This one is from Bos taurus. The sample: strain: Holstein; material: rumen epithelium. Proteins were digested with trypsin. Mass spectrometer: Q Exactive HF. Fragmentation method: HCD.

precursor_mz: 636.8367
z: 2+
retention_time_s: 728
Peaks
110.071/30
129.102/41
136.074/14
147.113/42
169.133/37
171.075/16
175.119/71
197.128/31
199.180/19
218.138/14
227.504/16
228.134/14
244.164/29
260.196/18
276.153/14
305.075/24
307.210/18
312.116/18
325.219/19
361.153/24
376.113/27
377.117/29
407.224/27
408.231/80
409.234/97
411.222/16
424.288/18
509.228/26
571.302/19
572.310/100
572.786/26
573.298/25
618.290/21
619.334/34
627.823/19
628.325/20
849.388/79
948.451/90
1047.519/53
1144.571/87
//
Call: KPVVGQC(+57.02)TIDR - 99%
Calculated mass: 1271.6656 Da | Precursor mass error: -5.3 ppm | Backbone bonds with an ion: 5 of 10 | Observed mass: 1271.659 Da | Stretches of unproven order: G5-D10
Matched peaks: [(175.119, "y1"), (849.388, "y7"), (948.451, "y8"), (1047.519, "y9"), (1144.571, "y10"), (572.786, "y10^2"), (325.219, "b3"), (424.288, "b4"), (307.210, "b3-H2O"), (627.823, "prec-H2O^2"), (628.325, "prec-NH3^2")]